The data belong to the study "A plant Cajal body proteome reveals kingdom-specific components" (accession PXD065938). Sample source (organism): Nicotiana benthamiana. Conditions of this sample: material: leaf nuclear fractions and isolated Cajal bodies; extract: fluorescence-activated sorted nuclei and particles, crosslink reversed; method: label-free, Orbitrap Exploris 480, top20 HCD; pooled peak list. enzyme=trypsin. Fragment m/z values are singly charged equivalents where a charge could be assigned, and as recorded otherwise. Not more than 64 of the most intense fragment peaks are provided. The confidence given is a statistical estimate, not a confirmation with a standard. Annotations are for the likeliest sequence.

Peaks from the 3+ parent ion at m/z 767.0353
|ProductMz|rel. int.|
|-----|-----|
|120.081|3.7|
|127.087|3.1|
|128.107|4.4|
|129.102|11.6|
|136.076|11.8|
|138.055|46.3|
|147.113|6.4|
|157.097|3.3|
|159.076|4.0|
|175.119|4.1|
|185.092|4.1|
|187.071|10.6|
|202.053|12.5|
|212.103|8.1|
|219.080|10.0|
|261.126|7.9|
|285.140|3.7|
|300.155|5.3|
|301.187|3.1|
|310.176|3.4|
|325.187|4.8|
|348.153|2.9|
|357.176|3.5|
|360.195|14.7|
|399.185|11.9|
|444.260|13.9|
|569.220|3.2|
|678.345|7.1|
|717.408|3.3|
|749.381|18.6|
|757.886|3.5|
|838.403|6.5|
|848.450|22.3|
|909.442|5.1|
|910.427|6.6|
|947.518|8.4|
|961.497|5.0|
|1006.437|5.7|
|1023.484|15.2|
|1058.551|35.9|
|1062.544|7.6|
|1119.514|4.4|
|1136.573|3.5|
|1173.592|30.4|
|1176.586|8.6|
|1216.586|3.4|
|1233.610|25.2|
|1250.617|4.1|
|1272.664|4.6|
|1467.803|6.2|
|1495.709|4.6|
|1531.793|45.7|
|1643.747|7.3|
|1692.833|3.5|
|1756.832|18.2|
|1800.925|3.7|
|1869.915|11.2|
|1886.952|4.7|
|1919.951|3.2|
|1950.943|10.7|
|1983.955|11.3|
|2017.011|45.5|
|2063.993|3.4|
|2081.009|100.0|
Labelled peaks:
120.081  imm. F
129.102  y1-H2O
136.076  imm. Y
147.113  y1
219.080  b2
310.176  y2
325.187  internal-PNI
910.427  y9
1643.747  y15
1692.833  y16-CH4SO
1756.832  y16
1869.915  y17
1919.951  y18-CH4SO
1983.955  y18
2017.011  y19-CH4SO
2063.993  y19-NH3
2081.009  y19
Proposed peptides: {"AM(+15.99)PNILM(+15.99)FRPADGNETAGAYK": 0.90}
PTMs: oxidation on M2 and oxidation on M7
Molecular formula: C99H155N27O32S2
Explained intensity: 36%
Bond coverage: 8 of 20
Stretches of unproven order: A1-M2, M7-D12, G13-A19